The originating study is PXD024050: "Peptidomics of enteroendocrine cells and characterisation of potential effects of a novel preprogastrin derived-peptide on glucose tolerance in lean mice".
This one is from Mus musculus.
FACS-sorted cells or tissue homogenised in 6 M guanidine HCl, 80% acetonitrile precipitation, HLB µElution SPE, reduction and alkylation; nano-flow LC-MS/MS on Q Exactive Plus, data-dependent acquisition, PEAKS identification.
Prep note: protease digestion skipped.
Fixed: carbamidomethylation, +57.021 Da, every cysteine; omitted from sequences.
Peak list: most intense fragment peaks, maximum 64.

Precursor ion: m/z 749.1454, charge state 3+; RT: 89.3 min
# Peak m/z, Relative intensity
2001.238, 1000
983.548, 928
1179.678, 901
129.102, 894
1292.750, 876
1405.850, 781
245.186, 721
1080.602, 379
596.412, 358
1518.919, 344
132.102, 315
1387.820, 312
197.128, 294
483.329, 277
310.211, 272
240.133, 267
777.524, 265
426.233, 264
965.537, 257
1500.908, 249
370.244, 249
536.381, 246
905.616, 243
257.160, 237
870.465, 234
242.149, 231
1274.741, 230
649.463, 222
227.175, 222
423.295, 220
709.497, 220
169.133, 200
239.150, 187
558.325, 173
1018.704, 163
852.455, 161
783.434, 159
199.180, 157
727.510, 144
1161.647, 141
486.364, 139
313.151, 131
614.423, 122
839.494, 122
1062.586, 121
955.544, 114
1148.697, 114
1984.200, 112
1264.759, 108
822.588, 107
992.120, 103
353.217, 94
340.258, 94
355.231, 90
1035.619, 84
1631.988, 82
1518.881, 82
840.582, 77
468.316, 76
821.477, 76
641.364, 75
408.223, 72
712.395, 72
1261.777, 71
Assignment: GSPALKSAASLPVILLLQKILL (0.99)
Precursor mass error: -1.8 ppm; Cleavages seen: 16 of 21; From protein: EP1 (Lypd8l, Q6YI28); Neutral mass: 2244.414 Da; Order not shown by the fragments: G1-A4, K6-S7, K19-I20
Explained peaks: {"132.102": "y1+", "245.186": "y2+", "486.364": "y4+", "614.423": "y5+", "727.510": "y6+", "840.582": "y7+", "313.151": "b4+", "426.233": "b5+", "641.364": "b7+", "712.395": "b8+", "783.434": "b9+", "870.465": "b10+", "983.548": "b11+", "1080.602": "b12+", "1179.678": "b13+", "1292.750": "b14+", "1405.850": "b15+", "1518.919": "b16+", "1631.988": "b17+", "2001.238": "b20+", "227.175": "y2-H2O+", "340.258": "y3-H2O+", "408.223": "b5-H2O+", "852.455": "b10-H2O+", "965.537": "b11-H2O+", "1062.586": "b12-H2O+", "1161.647": "b13-H2O+", "1274.741": "b14-H2O+", "1387.820": "b15-H2O+", "1500.908": "b16-H2O+", "1984.200": "b20-NH3+", "992.120": "b20-H2O++", "1264.759": "a14+", "169.133": "PV-CO internal", "197.128": "PV internal", "242.149": "LQ internal", "257.160": "QK internal", "310.211": "LPV internal", "355.231": "LLQ internal", "370.244": "LQK internal", "423.295": "LPVI internal", "468.316": "LLLQ internal", "483.329": "LLQK internal", "536.381": "PVILL internal", "649.463": "PVILLL internal"}